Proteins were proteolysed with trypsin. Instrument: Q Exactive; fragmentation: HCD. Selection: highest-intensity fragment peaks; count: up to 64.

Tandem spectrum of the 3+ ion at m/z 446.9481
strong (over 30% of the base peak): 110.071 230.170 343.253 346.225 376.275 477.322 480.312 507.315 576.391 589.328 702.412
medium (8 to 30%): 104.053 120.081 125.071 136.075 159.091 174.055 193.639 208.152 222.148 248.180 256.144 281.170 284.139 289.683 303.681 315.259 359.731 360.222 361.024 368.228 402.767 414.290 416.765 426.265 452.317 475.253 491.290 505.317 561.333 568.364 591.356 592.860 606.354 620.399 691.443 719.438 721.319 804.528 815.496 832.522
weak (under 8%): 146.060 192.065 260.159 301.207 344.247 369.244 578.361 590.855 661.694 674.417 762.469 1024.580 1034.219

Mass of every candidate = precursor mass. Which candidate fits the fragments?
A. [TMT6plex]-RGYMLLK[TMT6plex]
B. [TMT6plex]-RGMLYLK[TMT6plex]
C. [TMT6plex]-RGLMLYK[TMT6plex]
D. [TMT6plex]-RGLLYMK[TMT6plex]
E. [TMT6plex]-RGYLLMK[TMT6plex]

[TMT6plex]-RGYLLMK[TMT6plex], listed as E.

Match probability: 0.99
Fragment annotation: y1 (376.275) | y2 (507.315) | y3 (620.399) | b1++ (193.639) | b2++ (222.148) | b3 (606.354) | b3++ (303.681) | b4 (719.438) | b4++ (360.222) | b5 (832.522) | b5++ (416.765) | b2-NH3 (426.265) | b3-NH3 (589.328) | b4-NH3 (702.412) | b5-NH3 (815.496) | a3 (578.361) | a4 (691.443) | a5 (804.528) | M immonium (104.053) | Y immonium (136.075) | intact tag (230.170)